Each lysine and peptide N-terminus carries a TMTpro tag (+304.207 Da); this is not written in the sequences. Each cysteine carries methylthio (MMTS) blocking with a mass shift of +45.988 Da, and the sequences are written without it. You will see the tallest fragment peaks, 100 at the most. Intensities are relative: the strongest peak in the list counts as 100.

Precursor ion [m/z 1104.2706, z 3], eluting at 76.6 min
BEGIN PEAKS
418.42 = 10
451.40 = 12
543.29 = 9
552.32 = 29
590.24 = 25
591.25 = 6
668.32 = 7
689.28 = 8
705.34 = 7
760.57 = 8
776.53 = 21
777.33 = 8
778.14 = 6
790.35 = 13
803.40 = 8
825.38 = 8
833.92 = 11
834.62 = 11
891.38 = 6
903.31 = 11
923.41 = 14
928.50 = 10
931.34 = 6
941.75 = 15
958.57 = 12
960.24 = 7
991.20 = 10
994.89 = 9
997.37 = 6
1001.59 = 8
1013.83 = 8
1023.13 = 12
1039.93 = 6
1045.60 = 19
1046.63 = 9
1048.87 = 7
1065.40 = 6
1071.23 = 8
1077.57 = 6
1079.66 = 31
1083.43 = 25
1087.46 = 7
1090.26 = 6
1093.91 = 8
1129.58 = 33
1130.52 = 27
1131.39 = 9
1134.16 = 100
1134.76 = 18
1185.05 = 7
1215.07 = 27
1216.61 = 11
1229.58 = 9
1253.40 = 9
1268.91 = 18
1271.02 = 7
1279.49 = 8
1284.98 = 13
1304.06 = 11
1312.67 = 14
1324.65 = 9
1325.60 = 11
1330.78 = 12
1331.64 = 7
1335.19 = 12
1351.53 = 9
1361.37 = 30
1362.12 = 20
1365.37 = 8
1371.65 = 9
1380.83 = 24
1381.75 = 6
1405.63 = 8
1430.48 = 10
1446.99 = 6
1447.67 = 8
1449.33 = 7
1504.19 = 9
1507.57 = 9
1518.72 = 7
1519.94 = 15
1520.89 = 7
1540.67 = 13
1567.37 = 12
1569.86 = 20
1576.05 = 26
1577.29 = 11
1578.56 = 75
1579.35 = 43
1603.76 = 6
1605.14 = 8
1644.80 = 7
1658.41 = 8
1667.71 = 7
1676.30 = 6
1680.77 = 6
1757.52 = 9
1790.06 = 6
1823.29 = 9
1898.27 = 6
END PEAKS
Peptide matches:
1. LGDVSPTQIDVSQFGSFKEDTK	99%
Matched intensity: 19% | Backbone bonds with an ion: 11 of 21 | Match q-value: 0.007 | Source protein: Microtubule-associated protein 1B (MAP1B, P46821) | Position in protein: 1497-1518 | Organism: Homo sapiens | Observed mass: 3309.790 Da | Order not fixed by the main ion series: G2-D3, P6-I9, S12-Q13, G15-D20
Assigned peaks: [(418.42, "b1"), (451.40, "y1"), (552.32, "y2"), (590.24, "b3"), (591.25, "b3 M+1"), (689.28, "b4"), (760.57, "y8(2+)"), (776.53, "b5"), (941.75, "y11(2+)"), (991.20, "y12(2+)"), (1048.87, "y13(2+)"), (1312.67, "b10-H2O"), (1330.78, "b10"), (1331.64, "b10 M+1"), (1361.37, "y19(2+)"), (1447.67, "y21(2+)"), (1519.94, "y8"), (1520.89, "y8 M+1"), (1644.80, "b13")]

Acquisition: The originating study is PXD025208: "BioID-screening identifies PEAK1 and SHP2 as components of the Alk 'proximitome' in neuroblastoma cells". In terms of species, the sample is from Homo sapiens. Sample details: strain: neuroblastoma cell line expressing inducible ALK-BirA*; material: cells; extract: streptavidin pull-down of biotinylated proteins. Protease: trypsin. Peptides were fragmented with CID and the spectra were recorded on Orbitrap Fusion Lumos. Expect fragment mass errors of up to 0.5 m/z.